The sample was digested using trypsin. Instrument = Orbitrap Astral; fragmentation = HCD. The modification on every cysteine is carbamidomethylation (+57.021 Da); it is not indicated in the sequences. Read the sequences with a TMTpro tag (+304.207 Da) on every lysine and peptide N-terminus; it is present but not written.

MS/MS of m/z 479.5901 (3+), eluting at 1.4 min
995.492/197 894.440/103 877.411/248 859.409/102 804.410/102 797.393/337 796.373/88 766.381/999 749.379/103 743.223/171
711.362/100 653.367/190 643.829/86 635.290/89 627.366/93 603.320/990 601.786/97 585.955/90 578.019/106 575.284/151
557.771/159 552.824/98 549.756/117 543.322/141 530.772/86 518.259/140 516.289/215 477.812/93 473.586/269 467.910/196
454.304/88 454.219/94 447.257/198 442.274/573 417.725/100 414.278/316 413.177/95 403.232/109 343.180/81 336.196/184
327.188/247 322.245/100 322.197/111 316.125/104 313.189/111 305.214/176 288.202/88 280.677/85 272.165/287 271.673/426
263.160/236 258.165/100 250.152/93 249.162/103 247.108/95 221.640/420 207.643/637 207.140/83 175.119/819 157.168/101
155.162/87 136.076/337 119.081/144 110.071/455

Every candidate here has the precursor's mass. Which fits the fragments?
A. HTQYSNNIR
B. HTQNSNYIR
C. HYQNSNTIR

A

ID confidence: 0.99
Peaks accounted for: 110.07 [immonium H], 136.08 [immonium Y], 175.12 [y1], 221.64 [b1^2+], 263.16 [b2-H2O^2+], 272.17 [b2^2+], 288.20 [y2], 305.21 [whole tag], 316.13 [internal SNN], 327.19 [b3-H2O^2+], 336.20 [b3^2+], 414.28 [a1], 417.73 [b4^2+], 442.27 [b1], 473.59 [precursor-H2O^3+], 516.29 [y4], 518.26 [b6^2+], 543.32 [b2], 575.28 [b7^2+], 603.32 [y5], 653.37 [b3-H2O], 766.38 [y6], 877.41 [y7-NH3], 894.44 [y7], 995.49 [y8]